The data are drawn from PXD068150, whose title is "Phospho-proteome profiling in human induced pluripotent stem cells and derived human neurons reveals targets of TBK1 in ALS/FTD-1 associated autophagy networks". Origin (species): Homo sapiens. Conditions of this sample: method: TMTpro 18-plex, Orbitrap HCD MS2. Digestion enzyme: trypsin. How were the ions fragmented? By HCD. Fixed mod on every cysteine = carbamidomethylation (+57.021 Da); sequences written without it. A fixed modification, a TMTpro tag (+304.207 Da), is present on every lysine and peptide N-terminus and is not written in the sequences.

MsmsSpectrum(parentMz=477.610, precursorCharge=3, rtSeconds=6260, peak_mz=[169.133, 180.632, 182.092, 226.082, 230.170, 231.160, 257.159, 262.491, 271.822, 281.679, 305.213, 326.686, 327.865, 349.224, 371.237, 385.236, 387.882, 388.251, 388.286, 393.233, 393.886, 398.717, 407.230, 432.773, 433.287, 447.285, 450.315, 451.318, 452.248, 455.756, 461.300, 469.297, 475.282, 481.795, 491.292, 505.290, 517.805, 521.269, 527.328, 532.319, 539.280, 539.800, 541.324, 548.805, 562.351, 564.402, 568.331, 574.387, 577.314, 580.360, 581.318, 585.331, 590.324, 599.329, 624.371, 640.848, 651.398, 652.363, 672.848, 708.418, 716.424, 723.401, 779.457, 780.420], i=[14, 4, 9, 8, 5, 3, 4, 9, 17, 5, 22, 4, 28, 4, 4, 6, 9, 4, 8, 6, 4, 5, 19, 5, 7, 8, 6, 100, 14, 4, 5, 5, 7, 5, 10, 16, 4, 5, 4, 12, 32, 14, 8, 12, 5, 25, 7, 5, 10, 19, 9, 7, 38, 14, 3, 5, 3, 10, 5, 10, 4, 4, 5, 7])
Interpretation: M[+15.9949]SLAGAEK
Confidence: firm
Other possibilities: none in contention
Theoretical neutral mass: 1429.8096 Da; Intensity explained: 37%; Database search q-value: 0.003; Species: Homo sapiens; Measured neutral mass: 1429.808 Da; Residues whose order the peaks leave open: none
What each peak is: 281.679 y2-H2O 2+, 305.213 whole tag, 451.318 y1, 452.248 b1, 475.282 b2-CH4SO, 521.269 b2-H2O, 539.280 b2, 562.351 y2-H2O, 580.360 y2, 624.371 a3, 651.398 y3, 652.363 b3, 708.418 y4, 716.424 b5-CH4SO, 723.401 b4, 779.457 y5, 780.420 b5